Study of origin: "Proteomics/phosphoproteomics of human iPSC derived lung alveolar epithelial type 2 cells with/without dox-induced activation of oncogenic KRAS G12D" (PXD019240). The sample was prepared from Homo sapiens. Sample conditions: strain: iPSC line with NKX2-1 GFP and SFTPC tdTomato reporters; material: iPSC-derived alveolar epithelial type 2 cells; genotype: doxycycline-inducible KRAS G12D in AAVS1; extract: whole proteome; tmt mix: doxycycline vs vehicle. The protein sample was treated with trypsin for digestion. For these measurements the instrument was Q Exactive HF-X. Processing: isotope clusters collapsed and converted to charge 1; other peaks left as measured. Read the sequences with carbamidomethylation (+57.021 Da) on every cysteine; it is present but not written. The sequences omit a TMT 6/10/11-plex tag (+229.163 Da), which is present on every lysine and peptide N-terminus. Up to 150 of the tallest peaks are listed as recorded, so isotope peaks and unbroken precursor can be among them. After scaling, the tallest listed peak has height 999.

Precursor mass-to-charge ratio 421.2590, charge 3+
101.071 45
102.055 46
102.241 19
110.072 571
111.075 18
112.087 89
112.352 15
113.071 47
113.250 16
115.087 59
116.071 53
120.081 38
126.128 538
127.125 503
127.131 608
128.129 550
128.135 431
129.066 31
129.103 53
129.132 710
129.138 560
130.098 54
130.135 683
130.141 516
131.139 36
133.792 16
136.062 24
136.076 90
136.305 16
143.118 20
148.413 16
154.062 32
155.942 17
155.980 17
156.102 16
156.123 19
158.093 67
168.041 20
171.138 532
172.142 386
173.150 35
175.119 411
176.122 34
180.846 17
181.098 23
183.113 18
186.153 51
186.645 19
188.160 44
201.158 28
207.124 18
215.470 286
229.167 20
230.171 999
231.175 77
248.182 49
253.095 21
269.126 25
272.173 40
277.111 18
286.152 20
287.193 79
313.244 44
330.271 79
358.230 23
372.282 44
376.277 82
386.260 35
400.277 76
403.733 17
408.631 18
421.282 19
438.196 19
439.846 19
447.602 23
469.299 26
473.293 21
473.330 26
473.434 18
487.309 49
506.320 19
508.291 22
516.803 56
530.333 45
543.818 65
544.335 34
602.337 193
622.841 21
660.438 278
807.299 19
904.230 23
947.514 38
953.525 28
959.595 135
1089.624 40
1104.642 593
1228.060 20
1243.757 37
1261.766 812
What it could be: {"GLSDKQR": "very high"}
Modified residues: only the fixed ones; Elemental formula: C48[13C]8H98N14[15N]2O16; Theoretical neutral mass: 1260.7556 Da; Explained intensity: 66%; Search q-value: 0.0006; Source protein: ADP-ribose glycohydrolase MACROD1 (MACROD1, Q9BQ69); Species: Homo sapiens; Order not fixed by the main ion series: none
Peak assignments: 175.119 [y1] | 660.438 [y3] | 287.193 [b1] | 400.277 [b2] | 487.309 [b3] | 602.337 [b4] | 959.595 [b5] | 544.335 [b6++] | 158.093 [y1-NH3] | 286.152 [y2-NH3] | 469.299 [b3-H2O] | 372.282 [a2] | 1261.766 [prec] | 101.071 [immonium Q] | 112.087 [immonium R-NH3] | 230.171 [intact tag] | 126.128 [reporter] | 127.125 [reporter] | 127.131 [reporter] | 128.129 [reporter] | 128.135 [reporter] | 129.132 [reporter] | 129.138 [reporter] | 130.135 [reporter] | 130.141 [reporter] | 131.139 [reporter] | 176.122 [y1 isotope] | 231.175 [intact tag isotope]